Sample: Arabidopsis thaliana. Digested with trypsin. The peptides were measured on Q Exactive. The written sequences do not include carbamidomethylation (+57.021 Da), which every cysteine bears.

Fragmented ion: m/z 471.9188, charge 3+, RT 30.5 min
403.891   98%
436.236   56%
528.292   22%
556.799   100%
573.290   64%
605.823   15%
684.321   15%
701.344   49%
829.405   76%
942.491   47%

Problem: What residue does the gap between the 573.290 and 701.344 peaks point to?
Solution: With a residue mass of 128.059, glutamine (Q) matches the gap of 128.054.

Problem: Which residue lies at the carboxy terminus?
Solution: Arginine, R.

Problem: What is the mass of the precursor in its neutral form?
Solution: 1412.735 Da, where the mass equals 3 times (m/z − 1.00728).

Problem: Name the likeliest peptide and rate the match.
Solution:
- FGPGLIQQHGFGR | confident

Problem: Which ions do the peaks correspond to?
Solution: 403.891 (y11+++), 436.236 (y4), 528.292 (y9++), 556.799 (y10++), 573.290 (y5), 684.321 (y6-NH3), 701.344 (y6), 829.405 (y7), 942.491 (y8)